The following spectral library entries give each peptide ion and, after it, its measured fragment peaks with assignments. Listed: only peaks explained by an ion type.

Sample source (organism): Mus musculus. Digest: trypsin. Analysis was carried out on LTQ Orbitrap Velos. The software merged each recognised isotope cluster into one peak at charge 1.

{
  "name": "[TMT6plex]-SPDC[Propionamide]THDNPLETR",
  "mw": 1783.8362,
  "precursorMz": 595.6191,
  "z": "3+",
  "MZ": [110.072, 175.119, 230.171, 239.116, 253.093, 259.140, 276.167, 308.178, 317.204, 405.212, 518.294, 528.736, 529.284, 576.750, 615.347, 634.281, 690.830, 703.327, 729.392, 755.349, 776.383, 786.372, 804.378, 844.418, 913.443, 941.438, 981.479, 1082.526, 1142.519, 1153.476, 1170.510, 1256.572, 1468.656, 1784.848],
  "relInt": [81, 26, 9, 4, 7, 6, 51, 4, 12, 7, 6, 61, 52, 6, 72, 11, 9, 25, 59, 14, 15, 14, 52, 79, 18, 11, 41, 6, 13, 5, 37, 6, 12, 100],
  "ion": ["imm. H", "y1", "intact tag", "int(TH)", "int(HD)", "y2-NH3", "y2", "y5^2+", "b1", "y3", "y4", "b7^2+", "b3", "b8-H2O^2+", "y5", "b9^2+", "b10^2+", "b4", "y6", "b11^2+", "a5", "b5-H2O", "b5", "y7", "a6", "b6", "y8", "y9", "a8", "b8-NH3", "b8", "y10", "y12", "precursor"]
}
Conf.: confident

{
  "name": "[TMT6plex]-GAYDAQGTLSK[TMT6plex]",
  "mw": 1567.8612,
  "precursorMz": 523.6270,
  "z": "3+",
  "MZ": [101.071, 230.170, 376.277, 463.309, 521.293, 576.390, 636.321, 707.358, 716.448, 734.459, 807.423, 835.410, 975.489, 1568.871],
  "relInt": [9, 7, 11, 38, 6, 13, 45, 26, 5, 14, 4, 5, 6, 100],
  "ion": ["imm. Q", "intact tag", "y1", "y2", "b3", "y3", "b4", "b5", "y5-H2O", "y5", "a6", "b6", "b8-H2O", "precursor"]
}
Conf.: confident